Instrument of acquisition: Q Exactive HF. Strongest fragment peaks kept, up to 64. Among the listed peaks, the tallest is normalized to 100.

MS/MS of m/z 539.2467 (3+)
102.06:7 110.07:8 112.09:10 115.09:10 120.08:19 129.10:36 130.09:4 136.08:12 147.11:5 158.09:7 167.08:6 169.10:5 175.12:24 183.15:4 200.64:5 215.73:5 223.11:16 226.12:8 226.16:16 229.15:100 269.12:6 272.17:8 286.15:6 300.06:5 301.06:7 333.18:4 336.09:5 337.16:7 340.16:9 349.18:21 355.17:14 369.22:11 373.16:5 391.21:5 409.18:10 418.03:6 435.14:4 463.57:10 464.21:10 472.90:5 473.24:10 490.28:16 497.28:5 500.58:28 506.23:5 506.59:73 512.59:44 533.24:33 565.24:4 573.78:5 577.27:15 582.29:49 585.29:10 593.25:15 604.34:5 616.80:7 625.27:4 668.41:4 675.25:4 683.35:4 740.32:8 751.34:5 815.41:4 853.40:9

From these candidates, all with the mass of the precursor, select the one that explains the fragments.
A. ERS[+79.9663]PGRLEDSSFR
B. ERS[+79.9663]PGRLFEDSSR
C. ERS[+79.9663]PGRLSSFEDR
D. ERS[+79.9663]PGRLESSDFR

Answer: B, ERS[+79.9663]PGRLFEDSSR. b and y ions matched to peaks: 5 for A, 8 for B, 5 for C and 5 for D.

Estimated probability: 0.99
Peaks accounted for: {"y1+": 175.12, "y3+": 349.18, "y4+": 464.21, "y5+": 593.25, "y6+": 740.32, "y7+": 853.40, "y10++": 582.29, "b2+": 286.15, "y1-NH3+": 158.09, "y10-NH3++": 573.78, "y11-H3PO4++": 616.80, "b2-NH3+": 269.12, "b3-H3PO4+": 355.17, "b3-H2O+": 435.14, "b6-H3PO4++": 333.18, "b6-H2O++": 373.16, "b10-H3PO4++": 585.29, "b10-H2O++": 625.27, "a1+": 102.06, "precursor-H3PO4+++": 506.59, "precursor-H2O+++": 533.24, "imm. R-NH3": 112.09, "imm. F": 120.08}